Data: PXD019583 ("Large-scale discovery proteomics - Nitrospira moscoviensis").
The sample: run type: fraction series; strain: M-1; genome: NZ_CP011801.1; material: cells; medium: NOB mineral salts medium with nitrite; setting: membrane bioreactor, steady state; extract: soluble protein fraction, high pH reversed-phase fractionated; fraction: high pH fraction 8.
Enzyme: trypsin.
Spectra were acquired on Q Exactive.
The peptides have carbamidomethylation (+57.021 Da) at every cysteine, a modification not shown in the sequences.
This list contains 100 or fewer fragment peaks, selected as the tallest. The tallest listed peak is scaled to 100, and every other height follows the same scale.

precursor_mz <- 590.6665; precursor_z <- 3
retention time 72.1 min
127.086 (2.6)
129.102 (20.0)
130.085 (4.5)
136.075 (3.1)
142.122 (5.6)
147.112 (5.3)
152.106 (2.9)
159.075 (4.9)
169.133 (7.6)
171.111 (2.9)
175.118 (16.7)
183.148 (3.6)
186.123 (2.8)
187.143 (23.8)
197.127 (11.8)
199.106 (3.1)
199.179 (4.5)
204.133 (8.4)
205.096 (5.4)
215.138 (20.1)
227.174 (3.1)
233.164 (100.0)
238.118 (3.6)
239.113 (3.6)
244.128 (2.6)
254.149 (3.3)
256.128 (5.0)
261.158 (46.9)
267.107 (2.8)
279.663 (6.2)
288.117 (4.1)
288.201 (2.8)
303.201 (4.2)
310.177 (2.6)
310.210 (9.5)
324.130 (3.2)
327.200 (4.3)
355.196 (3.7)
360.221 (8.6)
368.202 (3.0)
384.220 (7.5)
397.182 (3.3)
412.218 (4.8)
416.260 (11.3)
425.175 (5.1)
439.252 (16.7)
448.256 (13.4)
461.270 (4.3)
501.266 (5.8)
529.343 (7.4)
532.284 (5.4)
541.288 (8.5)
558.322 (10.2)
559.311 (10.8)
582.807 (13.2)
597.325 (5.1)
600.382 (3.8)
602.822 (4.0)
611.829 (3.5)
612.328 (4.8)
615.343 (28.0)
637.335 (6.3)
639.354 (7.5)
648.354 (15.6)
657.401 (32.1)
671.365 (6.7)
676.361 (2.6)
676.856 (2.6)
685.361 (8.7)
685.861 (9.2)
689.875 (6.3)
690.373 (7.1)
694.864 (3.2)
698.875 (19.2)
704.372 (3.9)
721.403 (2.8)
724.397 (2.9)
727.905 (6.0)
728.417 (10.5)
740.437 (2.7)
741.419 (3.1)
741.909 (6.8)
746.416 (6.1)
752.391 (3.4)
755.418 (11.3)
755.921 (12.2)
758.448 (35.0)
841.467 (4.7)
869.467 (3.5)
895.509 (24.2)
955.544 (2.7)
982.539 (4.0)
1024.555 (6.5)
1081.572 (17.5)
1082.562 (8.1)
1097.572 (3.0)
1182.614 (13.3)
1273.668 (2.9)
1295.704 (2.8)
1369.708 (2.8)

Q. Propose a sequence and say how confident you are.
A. FLLTLTGEHTGALGAIR [0.99]

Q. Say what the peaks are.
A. 159.075 is int(TG), 171.111 is int(LG), 175.118 is y1, 187.143 is int(LT-CO), 197.127 is int(LT-H2O), 199.179 is int(LL-CO), 215.138 is int(LT), 227.174 is int(LL), 233.164 is a2, 239.113 is int(HT), 261.158 is b2, 267.107 is int(EH), 288.117 is int(TGE), 288.201 is y2, 324.130 is int(GEH), 416.260 is y4, 425.175 is int(TGEH), 439.252 is y9-H2O 2+, 448.256 is y9 2+, 529.343 is y5, 532.284 is y11-H2O 2+, 541.288 is y11 2+, 582.807 is y12-H2O 2+, 600.382 is y6, 612.328 is b12-H2O 2+, 639.354 is y13-H2O 2+, 648.354 is y13 2+, 657.401 is y7, 689.875 is y14-H2O 2+, 690.373 is y14-H2O 2+ isotope, 698.875 is y14 2+, 740.437 is y8-H2O, 741.419 is y8-NH3, 746.416 is y15-H2O 2+, 755.418 is y15 2+, 755.921 is y15 2+ isotope, 758.448 is y8, 895.509 is y9, 1024.555 is y10, 1081.572 is y11, 1182.614 is y12, 1295.704 is y13
Likely co-fragmented peptide: SGIKDPNRPIGSFLFLGPTGVGK/4 at m/z 590.08, with 147.112 is y1, 204.133 is y2, 303.201 is y3, 360.221 is y4, 461.270 is y5, 501.266 is b5, 558.322 is y6, 615.343 is y7, 1369.708 is b13